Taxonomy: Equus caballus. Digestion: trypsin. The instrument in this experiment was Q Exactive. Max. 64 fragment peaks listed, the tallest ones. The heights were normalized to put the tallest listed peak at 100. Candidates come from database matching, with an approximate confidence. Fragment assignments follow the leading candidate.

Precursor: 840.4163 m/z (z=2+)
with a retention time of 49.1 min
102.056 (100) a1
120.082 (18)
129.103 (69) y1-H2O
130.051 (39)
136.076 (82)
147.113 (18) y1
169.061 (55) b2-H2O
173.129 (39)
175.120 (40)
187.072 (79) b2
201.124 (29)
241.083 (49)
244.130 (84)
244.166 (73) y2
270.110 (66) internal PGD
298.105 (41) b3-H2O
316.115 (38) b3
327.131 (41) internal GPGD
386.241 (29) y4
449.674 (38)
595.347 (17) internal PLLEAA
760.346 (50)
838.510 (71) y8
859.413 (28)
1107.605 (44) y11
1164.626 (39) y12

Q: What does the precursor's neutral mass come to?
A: That works out to 1678.818 Da: (m/z − 1.00728) × 2.

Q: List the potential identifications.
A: EGEEAGPGDPLLEAAPK (confidence 99%)

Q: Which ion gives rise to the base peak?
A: mz=102.056; ion=a1; description=the first residue (E), charge 1+, minus CO

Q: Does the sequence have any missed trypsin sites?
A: The peptide contains none.

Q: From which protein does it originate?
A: Hsp90 co-chaperone Cdc37 (CDC37, A0A9L0S7L3), residues 439 to 455.

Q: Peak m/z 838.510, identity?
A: The ion at m/z 838.510 is y8, corresponding to the last 8 residues (PLLEAAPK), charge 1+.